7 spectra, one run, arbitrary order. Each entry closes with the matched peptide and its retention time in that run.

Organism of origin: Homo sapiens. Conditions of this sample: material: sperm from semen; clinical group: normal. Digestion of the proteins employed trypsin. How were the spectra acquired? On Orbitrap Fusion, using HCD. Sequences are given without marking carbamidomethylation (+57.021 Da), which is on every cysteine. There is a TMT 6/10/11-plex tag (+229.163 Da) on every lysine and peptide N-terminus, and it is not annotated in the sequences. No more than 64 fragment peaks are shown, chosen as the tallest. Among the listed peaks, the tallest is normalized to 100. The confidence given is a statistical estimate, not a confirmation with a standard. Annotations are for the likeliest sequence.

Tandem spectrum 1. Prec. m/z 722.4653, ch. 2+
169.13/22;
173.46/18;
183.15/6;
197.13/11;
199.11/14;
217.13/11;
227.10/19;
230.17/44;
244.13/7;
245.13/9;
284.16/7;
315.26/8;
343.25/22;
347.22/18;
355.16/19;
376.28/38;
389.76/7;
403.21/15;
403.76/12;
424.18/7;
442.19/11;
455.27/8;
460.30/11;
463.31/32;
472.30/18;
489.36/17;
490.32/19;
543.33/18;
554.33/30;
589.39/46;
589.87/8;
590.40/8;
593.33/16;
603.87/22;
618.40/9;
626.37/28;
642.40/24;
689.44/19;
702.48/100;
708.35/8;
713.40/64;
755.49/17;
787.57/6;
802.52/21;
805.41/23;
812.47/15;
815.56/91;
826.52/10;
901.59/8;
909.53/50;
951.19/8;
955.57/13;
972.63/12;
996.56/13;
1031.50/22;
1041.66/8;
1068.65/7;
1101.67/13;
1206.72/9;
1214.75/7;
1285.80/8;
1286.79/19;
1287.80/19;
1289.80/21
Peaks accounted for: 376.28: y1; 489.36: y2; 618.40: y3; 689.44: y4; 802.52: y5; 901.59: y6; 972.63: y7; 1101.67: y8; 343.25: b1; 472.30: b2; 543.33: b3; 642.40: b4; 755.49: b5; 826.52: b6; 955.57: b7; 1068.65: b8; 315.26: a1; 230.17: cleaved tag
Potential peptides:
1. LEAVIAELK: confident, 99%
Further peaks fit a co-eluting peptide: LFVLLPEQSPVSYSK, 3+, precursor 722.43. Ions: 463.31: y2; 490.32: b2; 589.39: b3; 626.37: y3; 702.48: b4; 713.40: y4; 812.47: y5; 815.56: b5; 909.53: y6; 996.56: y7; 1041.66: b7
Recorded at 34.5 min

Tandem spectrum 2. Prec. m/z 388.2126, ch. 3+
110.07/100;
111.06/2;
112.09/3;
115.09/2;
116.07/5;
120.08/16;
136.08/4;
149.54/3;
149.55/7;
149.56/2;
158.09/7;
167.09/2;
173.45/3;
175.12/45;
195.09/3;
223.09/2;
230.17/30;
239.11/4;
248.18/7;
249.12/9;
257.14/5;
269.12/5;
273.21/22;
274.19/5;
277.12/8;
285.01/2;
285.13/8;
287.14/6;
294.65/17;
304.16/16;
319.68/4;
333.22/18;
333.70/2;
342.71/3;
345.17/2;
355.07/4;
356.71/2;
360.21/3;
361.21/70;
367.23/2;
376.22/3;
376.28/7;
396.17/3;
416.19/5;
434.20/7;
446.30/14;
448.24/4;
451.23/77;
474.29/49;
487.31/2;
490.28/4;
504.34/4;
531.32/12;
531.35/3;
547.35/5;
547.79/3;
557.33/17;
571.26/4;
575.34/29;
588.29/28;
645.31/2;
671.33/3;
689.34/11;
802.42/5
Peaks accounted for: 175.12: y1; 304.16: y2; 451.23: y3; 588.29: y4; 294.65: y4++; 689.34: y5; 345.17: y5++; 802.42: y6; 361.21: b1; 474.29: b2; 575.34: b3; 356.71: b4++; 158.09: y1-NH3; 287.14: y2-NH3; 434.20: y3-NH3; 571.26: y4-NH3; 671.33: y5-H2O; 557.33: b3-H2O; 333.22: a1; 446.30: a2; 547.35: a3; 239.11: internal TH; 249.12: internal FE-CO; 257.14: internal HF-CO; 277.12: internal FE; 285.13: internal HF; 110.07: immonium H; 112.09: immonium R-NH3; 120.08: immonium F; 230.17: cleaved tag
Potential peptides:
1. MITHFER: confident, 99%
Recorded at 17.6 min

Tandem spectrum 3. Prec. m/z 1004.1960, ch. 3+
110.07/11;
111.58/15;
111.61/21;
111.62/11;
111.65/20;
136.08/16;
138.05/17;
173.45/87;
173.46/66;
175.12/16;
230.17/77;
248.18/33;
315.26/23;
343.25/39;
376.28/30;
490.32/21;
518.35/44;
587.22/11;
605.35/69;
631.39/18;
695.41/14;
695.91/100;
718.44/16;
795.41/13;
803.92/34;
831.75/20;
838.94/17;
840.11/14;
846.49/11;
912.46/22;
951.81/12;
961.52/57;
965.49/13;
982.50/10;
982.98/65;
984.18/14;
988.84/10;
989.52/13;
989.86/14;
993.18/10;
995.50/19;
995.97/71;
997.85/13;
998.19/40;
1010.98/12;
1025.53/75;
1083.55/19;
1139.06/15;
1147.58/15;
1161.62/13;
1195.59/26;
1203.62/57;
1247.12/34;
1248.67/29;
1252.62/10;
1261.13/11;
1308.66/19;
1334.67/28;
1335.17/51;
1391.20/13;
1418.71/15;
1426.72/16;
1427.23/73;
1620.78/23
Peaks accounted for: 376.28: y1; 518.35: y3; 631.39: y7++; 695.91: y8++; 1025.53: y13++; 1203.62: y16++; 1261.13: y17++; 1334.67: y18++; 343.25: b1; 490.32: b2; 605.35: b3; 718.44: b4; 846.49: b5; 961.52: b6; 1620.78: b11; 1010.98: b14++; 1247.12: b16++; 1252.62: y17-NH3++; 315.26: a1; 998.19: p-H2O+++; 230.17: cleaved tag; 1335.17: y18++ isotope
Potential peptides:
1. IFDLQDWTQEDERDKDAAK: confident, 99%
Recorded at 29.6 min

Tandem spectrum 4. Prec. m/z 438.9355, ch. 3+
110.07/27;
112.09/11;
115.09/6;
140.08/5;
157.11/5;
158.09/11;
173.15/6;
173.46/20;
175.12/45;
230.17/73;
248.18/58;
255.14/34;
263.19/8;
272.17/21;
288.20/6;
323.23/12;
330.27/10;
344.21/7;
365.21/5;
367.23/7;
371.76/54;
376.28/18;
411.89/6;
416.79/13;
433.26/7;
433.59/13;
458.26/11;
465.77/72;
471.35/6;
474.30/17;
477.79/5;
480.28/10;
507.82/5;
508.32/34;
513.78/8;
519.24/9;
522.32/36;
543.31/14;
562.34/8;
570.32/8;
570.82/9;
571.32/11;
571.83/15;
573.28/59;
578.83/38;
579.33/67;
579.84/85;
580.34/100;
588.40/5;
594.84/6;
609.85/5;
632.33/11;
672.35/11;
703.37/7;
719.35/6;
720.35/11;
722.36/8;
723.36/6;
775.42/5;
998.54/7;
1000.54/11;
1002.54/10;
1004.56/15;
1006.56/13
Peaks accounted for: 175.12: y1; 272.17: y2; 371.76: y4++; 344.21: b1; 458.26: b2; 573.28: b3; 465.77: b4++; 522.32: b5++; 157.11: y1-H2O; 158.09: y1-NH3; 255.14: y2-NH3; 477.79: y6-NH3++; 433.26: p-NH3+++; 112.09: immonium R-NH3; 230.17: cleaved tag
Potential peptides:
1. NNDKIPR: confident, 99%
Recorded at 12.4 min

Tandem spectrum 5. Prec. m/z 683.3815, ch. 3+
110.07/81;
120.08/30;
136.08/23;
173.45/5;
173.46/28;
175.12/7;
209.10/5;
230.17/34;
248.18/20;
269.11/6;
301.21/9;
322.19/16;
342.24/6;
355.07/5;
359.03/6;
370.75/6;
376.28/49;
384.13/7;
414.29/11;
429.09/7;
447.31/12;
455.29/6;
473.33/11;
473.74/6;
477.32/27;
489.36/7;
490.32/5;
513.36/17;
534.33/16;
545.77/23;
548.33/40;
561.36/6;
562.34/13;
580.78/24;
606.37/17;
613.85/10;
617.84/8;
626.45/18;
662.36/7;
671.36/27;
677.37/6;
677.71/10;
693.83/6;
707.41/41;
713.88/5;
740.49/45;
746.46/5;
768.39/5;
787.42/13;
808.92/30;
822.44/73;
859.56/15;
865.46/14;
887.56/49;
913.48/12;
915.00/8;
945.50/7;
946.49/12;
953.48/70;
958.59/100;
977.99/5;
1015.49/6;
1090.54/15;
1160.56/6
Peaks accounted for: 376.28: y1; 477.32: y2; 606.37: y3; 707.41: y4; 822.44: y5; 953.48: y6; 1090.54: y7; 545.77: y7++; 768.39: y12++; 301.21: b1; 414.29: b2; 513.36: b3; 626.45: b4; 740.49: b6; 887.56: b7; 958.59: b8; 548.33: b9++; 613.85: b10++; 671.36: b11++; 808.92: y13-H2O++; 865.46: y14-H2O++; 662.36: b11-H2O++; 859.56: a7; 677.71: p-NH3+++; 209.10: internal AH; 269.11: internal HM; 384.13: internal HMD; 110.07: immonium H; 120.08: immonium F; 230.17: cleaved tag
Potential peptides:
1. ALVLGGFAHMDTETK: confident, 99%
Recorded at 27.8 min

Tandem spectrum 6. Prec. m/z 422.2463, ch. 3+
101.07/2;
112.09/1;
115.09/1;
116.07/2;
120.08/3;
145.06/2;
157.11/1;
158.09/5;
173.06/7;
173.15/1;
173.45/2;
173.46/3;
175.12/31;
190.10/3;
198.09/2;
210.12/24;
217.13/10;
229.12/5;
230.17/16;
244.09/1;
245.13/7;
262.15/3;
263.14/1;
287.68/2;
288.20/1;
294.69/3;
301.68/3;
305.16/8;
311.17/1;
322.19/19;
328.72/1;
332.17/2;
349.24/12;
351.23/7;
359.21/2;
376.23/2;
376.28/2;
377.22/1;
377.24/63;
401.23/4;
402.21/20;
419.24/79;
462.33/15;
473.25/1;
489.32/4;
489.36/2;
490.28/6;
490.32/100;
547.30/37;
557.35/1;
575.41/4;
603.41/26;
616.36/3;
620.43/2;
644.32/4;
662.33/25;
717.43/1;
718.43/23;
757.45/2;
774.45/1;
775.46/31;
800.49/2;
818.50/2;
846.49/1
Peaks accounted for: 175.12: y1; 322.19: y2; 419.24: y3; 210.12: y3++; 490.28: y4; 547.30: y5; 662.33: y6; 377.24: b1; 490.32: b2; 603.41: b3; 718.43: b4; 775.46: b5; 846.49: b6; 157.11: y1-H2O; 158.09: y1-NH3; 305.16: y2-NH3; 401.23: y3-H2O; 402.21: y3-NH3; 473.25: y4-NH3; 644.32: y6-H2O; 349.24: a1; 462.33: a2; 575.41: a3; 818.50: a6; 145.06: internal DG-CO; 173.06: internal DG; 217.13: internal PF-CO; 229.12: internal LD; 244.09: internal DGA; 245.13: internal PF; 112.09: immonium R-NH3; 120.08: immonium F; 230.17: cleaved tag
Potential peptides:
1. FLLDGAPFR: confident, 99%
Recorded at 32.6 min

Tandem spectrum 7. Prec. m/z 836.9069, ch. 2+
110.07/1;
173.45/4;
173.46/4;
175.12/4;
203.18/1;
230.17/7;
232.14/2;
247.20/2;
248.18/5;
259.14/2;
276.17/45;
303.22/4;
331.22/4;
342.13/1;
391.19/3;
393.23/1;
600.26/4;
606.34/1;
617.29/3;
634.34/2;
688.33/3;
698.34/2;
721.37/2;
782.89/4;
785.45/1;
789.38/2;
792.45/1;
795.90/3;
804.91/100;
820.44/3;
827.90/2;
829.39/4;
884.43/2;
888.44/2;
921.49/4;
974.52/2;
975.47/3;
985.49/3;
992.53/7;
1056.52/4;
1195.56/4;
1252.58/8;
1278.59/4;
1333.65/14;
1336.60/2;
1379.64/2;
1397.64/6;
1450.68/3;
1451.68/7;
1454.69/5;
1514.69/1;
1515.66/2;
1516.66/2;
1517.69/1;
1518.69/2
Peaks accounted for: 175.12: y1; 276.17: y2; 391.19: y3; 617.29: y5; 688.33: y6; 789.38: y7; 888.44: y8; 975.47: y9; 1195.56: y11; 331.22: b1; 698.34: b4; 884.43: b6; 985.49: b7; 1056.52: b8; 1397.64: b11; 259.14: y2-NH3; 600.26: y5-NH3; 1278.59: y12-CH4SO; 634.34: b4-CH4SO; 721.37: b5-CH4SO; 820.44: b6-CH4SO; 921.49: b7-CH4SO; 992.53: b8-CH4SO; 1333.65: b11-CH4SO; 1379.64: b11-H2O; 303.22: a1; 804.91: p-CH4SO++; 827.90: p-H2O++; 342.13: internal PED; 230.17: cleaved tag
Potential peptides:
1. TM(ox)GYSVTAPEDTR: confident, 99%
Recorded at 16.7 min